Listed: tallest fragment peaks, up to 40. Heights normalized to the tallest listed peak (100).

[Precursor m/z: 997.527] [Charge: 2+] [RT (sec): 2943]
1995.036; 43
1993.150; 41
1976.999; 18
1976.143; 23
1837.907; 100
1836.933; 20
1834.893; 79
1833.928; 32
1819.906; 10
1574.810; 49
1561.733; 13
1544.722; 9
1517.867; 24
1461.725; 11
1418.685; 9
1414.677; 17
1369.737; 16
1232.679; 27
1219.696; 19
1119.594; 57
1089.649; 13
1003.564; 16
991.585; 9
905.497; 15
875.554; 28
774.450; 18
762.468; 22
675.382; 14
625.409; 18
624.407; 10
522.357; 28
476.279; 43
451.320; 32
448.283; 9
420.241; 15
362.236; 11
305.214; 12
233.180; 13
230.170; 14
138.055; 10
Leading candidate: not identified
Precursor neutral mass: 1993.039 Da

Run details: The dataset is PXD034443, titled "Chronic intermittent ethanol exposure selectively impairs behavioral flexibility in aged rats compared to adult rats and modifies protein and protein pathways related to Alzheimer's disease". Source species: Rattus norvegicus. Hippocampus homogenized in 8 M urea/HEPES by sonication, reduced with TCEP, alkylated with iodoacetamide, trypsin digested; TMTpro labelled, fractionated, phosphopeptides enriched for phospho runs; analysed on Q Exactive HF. Sample details: material: hippocampus; time: aged (70 weeks old at start); tmt mix: ethanol gavage and water gavage rats; fraction: 22. Protein digestion was performed with trypsin. The mass spectrometer was Q Exactive HF.